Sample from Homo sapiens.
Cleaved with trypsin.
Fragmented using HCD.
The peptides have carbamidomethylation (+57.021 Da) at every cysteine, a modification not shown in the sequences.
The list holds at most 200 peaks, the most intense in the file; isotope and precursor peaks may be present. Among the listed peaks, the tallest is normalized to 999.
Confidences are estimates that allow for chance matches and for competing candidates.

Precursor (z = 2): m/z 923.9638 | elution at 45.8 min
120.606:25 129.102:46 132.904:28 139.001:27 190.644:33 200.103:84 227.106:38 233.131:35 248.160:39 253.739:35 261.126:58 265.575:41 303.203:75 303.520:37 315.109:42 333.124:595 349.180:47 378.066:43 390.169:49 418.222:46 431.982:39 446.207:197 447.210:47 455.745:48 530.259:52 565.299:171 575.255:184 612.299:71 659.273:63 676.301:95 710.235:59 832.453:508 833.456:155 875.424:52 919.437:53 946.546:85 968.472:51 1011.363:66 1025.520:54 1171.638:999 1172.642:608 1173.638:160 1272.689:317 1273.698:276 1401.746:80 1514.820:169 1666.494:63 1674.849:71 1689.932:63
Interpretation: NAM[Oxidation]LETPELPAVFDGVK
Match probability: 0.99
Elemental formula: C82H131N19O27S
Precursor mass error: -2.8 ppm
Intensity explained: 80%
Backbone bonds with an ion: 7 of 16
Protein: Monoacylglycerol lipase ABHD2 (ABHD2, P08910)
Location: 2-18
Organism: Homo sapiens
Residues whose order the peaks leave open: N1-M3, P7-L9, P10-V12, F13-D14, G15-K17
Peak annotations: y11 = 1171.638; y11 M+1 = 1172.642; b3 = 333.124; y8 = 832.453; y12 = 1272.689; y12 M+1 = 1273.698; b4 = 446.207; b5 = 575.255; y5 = 565.299; y14 = 1514.820; y11 M+2 = 1173.638; y8 M+1 = 833.456; b6 = 676.301; y13 = 1401.746; y3 = 303.203; b6-CH4SO = 612.299; b6-NH3 = 659.273; int. M[Oxidation]L = 261.126; int. PAVFD = 530.259; int. M[Oxidation]LE = 390.169; b4 M+1 = 447.210; y1-H2O = 129.102; b3-H2O = 315.109; int. M[Oxidation]L-CO = 233.131